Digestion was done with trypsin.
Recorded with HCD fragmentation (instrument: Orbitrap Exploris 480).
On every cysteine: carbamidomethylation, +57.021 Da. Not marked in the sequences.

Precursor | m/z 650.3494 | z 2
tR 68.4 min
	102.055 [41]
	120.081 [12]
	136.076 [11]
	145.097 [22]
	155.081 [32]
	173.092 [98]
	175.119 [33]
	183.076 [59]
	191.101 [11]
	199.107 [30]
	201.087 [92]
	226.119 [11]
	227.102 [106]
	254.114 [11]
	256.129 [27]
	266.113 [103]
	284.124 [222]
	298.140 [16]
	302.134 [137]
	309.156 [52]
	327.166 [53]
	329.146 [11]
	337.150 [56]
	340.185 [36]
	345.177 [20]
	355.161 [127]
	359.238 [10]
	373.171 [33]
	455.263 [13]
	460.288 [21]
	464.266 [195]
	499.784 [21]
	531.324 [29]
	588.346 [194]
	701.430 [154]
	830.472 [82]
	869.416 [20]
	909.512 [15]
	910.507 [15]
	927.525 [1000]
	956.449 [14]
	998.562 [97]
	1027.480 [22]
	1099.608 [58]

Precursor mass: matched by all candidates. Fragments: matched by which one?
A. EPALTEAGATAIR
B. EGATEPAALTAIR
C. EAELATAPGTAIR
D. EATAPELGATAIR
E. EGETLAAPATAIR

Option D.

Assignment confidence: 99%
Peak annotations: 175.119 y1 | 359.238 y3 | 460.288 y4 | 531.324 y5 | 588.346 y6 | 701.430 y7 | 830.472 y8 | 927.525 y9 | 464.266 y9++ | 998.562 y10 | 499.784 y10++ | 1099.608 y11 | 201.087 b2 | 302.134 b3 | 373.171 b4 | 909.512 y9-H2O | 910.507 y9-NH3 | 455.263 y9-H2O++ | 183.076 b2-H2O | 284.124 b3-H2O | 355.161 b4-H2O | 102.055 a1 | 173.092 a2 | 345.177 a4 | 199.107 internal PE-CO | 227.102 internal PE | 298.140 internal APE | 340.185 internal PEL